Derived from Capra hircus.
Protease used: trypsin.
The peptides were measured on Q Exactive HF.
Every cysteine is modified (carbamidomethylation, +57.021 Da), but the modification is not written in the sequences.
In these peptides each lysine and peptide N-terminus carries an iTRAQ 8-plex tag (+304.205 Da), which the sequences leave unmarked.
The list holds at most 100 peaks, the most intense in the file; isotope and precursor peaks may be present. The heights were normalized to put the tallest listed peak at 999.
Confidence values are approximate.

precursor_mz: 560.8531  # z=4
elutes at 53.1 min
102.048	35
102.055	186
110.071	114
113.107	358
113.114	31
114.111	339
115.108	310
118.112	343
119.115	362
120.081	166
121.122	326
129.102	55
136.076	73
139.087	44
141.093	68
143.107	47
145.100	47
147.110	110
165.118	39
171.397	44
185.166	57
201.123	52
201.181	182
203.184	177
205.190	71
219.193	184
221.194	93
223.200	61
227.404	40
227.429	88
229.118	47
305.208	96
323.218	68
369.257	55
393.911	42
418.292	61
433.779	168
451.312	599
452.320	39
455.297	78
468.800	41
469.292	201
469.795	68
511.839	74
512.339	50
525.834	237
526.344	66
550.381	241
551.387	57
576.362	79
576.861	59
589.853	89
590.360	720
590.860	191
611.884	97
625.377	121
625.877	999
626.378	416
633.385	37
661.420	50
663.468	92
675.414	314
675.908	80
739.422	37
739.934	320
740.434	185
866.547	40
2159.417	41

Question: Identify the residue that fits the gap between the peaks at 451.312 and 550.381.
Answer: Gap of 99.069 observed, consistent with residue mass 99.068 for valine (V).

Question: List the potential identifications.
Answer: KEALEAVEVLVK
Confidence: high

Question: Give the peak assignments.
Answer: 102.055 = immonium E; 113.107 = tag reporter; 113.114 = tag reporter; 114.111 = tag reporter; 115.108 = tag reporter; 118.112 = tag reporter; 119.115 = tag reporter; 121.122 = tag reporter; 201.123 = int. VE-CO; 229.118 = int. VE; 305.208 = intact tag; 369.257 = b1(2+); 433.779 = b2(2+); 451.312 = y1; 452.320 = y1+i; 469.292 = b3(2+); 469.795 = b3(2+)+i; 525.834 = b4(2+); 550.381 = y2; 551.387 = y2+i; 590.360 = b5(2+); 590.860 = b5(2+)+i; 625.877 = b6(2+); 626.378 = b6(2+)+i; 663.468 = y3; 675.414 = b7(2+); 739.934 = b8(2+); 740.434 = b8(2+)+i; 866.547 = b2